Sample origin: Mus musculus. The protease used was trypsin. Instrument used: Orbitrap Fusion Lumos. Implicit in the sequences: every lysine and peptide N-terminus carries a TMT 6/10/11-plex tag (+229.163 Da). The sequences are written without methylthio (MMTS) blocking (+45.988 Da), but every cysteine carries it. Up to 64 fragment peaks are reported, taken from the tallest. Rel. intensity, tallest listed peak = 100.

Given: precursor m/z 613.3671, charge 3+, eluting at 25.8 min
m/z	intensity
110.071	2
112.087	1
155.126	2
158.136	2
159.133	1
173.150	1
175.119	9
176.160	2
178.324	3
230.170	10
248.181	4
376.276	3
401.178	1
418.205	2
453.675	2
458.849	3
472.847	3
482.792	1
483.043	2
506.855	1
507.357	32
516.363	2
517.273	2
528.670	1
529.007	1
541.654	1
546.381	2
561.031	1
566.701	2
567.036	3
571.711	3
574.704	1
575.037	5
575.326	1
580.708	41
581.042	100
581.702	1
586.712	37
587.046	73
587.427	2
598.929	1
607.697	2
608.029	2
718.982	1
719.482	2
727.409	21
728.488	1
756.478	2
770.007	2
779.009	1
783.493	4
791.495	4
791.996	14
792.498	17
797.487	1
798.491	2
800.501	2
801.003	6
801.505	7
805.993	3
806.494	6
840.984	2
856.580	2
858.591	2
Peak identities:
ion	m/z
y1	175.119
y3	418.205
y4	517.273
y6	727.409
b1	587.427
b2(2+)	472.847
y3-NH3	401.178
b3-H3PO4(2+)	507.357
b7-H3PO4(2+)	718.982
prec-H3PO4(3+)	580.708
prec-NH3(3+)	607.697
imm R-NH3	112.087
whole tag	230.170
prec-NH3(3+) iso1	608.029
b7-H3PO4(2+) iso1	719.482
Candidates:
1) KKS(+79.97)PIVNER - near certain
Theoretical neutral mass: 1837.0795 Da | Precursor mass error: -0.0 ppm | Share of listed intensity explained: 28% | Backbone bonds with an ion: 6 of 8 | Measured neutral mass: 1837.079 Da | Order not shown by the fragments: P4-I5, N7-E8